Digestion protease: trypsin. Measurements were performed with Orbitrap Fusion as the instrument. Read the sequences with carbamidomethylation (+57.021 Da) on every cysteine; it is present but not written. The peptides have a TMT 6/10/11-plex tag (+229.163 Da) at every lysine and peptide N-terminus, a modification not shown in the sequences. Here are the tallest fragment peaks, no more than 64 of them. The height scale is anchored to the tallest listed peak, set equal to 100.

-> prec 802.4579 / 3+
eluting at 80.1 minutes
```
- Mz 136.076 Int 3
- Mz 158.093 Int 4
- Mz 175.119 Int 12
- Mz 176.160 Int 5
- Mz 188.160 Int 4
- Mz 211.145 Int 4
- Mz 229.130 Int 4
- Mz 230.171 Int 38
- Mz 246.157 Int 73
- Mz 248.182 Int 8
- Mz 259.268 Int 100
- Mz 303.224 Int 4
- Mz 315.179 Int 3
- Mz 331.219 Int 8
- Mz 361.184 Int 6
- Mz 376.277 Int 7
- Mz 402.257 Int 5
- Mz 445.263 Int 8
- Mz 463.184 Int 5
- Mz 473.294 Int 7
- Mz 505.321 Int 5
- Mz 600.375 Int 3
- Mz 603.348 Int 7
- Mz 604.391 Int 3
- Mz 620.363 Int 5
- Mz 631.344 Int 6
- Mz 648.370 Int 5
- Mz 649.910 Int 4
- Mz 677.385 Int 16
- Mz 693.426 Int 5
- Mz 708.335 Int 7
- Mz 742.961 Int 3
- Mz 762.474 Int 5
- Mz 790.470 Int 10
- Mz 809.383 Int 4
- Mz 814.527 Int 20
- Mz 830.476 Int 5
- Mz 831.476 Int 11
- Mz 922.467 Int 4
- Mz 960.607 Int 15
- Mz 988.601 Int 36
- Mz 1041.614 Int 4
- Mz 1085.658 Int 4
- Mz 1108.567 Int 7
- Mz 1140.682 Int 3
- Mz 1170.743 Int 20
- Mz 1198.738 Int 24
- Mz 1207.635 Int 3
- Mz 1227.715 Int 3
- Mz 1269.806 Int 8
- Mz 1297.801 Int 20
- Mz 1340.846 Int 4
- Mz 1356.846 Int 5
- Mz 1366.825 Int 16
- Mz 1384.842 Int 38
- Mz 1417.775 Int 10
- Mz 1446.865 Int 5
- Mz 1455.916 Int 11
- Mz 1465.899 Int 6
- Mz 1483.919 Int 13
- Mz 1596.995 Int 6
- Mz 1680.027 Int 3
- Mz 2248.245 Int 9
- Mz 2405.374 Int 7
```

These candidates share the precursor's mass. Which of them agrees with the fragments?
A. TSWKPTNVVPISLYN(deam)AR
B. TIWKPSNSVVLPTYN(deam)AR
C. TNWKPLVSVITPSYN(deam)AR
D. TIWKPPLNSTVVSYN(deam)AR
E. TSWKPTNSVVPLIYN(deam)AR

TNWKPLVSVITPSYN(deam)AR, choice C.

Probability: 0.99
Identified fragments:
m/z 175.119: y1 +R
m/z 246.157: y2 +A
m/z 361.184: y3 +N(deam)
m/z 708.335: y6 +PSY
m/z 809.383: y7 +T
m/z 922.467: y8 +I
m/z 1108.567: y10 +SV
m/z 1207.635: y11 +V
m/z 1417.775: y13 +PL
m/z 331.219: b1 +T
m/z 445.263: b2 +N
m/z 631.344: b3 +W
m/z 988.601: b4 +K
m/z 1085.658: b5 +P
m/z 1198.738: b6 +L
m/z 1297.801: b7 +V
m/z 1384.842: b8 +S
m/z 1483.919: b9 +V
m/z 1596.995: b10 +I
m/z 158.093: y1-NH3
m/z 229.130: y2-NH3
m/z 1366.825: b8-H2O
m/z 1465.899: b9-H2O
m/z 1680.027: b11-H2O
m/z 303.224: a1
m/z 603.348: a3
m/z 960.607: a4
m/z 1170.743: a6
m/z 1269.806: a7
m/z 1356.846: a8
m/z 1455.916: a9
m/z 2405.374: p
m/z 211.145: int(PL)
m/z 463.184: int(PSYN(deam))
m/z 136.076: imm. Y
m/z 230.171: tag ion